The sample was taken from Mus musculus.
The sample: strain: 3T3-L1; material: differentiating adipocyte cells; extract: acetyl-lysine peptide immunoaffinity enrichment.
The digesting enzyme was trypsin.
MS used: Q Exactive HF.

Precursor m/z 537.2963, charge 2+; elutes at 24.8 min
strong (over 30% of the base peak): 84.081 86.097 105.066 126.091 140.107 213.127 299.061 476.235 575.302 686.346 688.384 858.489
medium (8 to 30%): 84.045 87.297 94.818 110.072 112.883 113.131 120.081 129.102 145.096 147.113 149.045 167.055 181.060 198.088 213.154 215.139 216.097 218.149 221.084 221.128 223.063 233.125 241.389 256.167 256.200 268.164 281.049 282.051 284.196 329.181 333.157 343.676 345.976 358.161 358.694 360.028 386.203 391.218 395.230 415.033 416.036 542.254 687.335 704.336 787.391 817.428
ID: SQK[+42.0106]LVEEAK (secure)
Error: +1.5 ppm | Bond coverage: 6 of 8 | Protein's organism: Mus musculus | Neutral mass: 1072.578 Da
Peaks accounted for:
imm(E-H2O)	84.05
imm(K-NH3)	84.08
imm(L/I)	86.10
imm(K(ac)-NH3)	126.09
y1-H2O	129.10
y1	147.11
b2-H2O	198.09
b2	216.10
y2	218.15
y3-H2O	329.18
int(VEE)	358.16
b3	386.20
y4	476.24
y5	575.30
y6	688.38
y7	858.49